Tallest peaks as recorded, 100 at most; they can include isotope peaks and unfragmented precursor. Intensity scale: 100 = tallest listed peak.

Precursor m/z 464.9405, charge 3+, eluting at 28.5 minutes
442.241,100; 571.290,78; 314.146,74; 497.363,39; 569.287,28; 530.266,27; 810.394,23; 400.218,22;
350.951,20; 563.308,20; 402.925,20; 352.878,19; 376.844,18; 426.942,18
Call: VRKLPDLEKTGH - fairly high
Mods: none | Error: +8.0 ppm | Explained intensity: 57% | Cleavages seen: 4 of 11 | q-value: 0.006 | Protein match: Golgi-resident adenosine 3',5'-bisphosphate 3'-phosphatase (Cadr_000027413, A0A5N4CDG0) | Organism: Camelus dromedarius | Observed mass: 1391.800 Da
Matched peaks:
y4 442.241
y5 571.290
y3 314.146
b4 497.363

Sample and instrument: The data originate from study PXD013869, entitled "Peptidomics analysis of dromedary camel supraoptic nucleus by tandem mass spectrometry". The biological source of the sample is Camelus dromedarius. Supraoptic nucleus extracted in aqueous 2,5-dihydroxybenzoic acid; extracts pooled by season, fractionated on C18 HPLC (HFBA) every 2 min; selected fractions analysed by nano-LC (PepMap C18, formic acid/acetonitrile) MS/MS on Bruker Impact HD with CaptiveSpray. The sample: run type: fraction series; material: supraoptic nucleus; setting: winter; extract: aqueous 2,5-dihydroxybenzoic acid extract, C18 HPLC fraction. Undigested sample; no protease applied. The spectra were recorded on impact HD.